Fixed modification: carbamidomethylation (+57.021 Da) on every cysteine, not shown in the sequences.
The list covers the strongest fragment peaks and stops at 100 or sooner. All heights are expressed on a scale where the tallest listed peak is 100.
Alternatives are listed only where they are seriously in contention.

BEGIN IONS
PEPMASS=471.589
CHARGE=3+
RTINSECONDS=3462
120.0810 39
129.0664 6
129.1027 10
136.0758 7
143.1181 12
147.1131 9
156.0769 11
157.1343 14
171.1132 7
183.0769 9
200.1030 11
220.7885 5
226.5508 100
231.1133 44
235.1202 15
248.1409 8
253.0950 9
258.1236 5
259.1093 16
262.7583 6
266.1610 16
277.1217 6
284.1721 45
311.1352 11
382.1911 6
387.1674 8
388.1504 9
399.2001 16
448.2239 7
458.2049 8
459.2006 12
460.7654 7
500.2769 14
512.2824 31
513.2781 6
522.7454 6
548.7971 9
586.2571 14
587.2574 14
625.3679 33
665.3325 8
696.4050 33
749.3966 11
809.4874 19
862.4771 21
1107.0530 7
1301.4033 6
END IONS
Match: QFEAQLAILDHK, probability 99%
PTMs: none | Intensity explained: 48% | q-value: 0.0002
Labelled peaks:
y2+: 284.17
imm F: 120.08
y6+: 696.41
y5+: 625.37
y4+: 512.28
y7+: 809.49
b2-NH3+: 259.11
y2-H2O+: 266.16
y3+: 399.20
b5-H2O+: 586.26
y3++: 200.10
y1-H2O+: 129.10
internal DH: 253.10
b3-NH3+: 388.15
y1+: 147.11
b3-H2O+: 387.17
a2+: 248.14
b4-H2O+: 458.20
y8-NH3++: 460.77
b2-H2O+: 258.12

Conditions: Taxon: Fomitopsis pinicola. Enzymatic digestion was performed using trypsin. The data come from Orbitrap Exploris 480.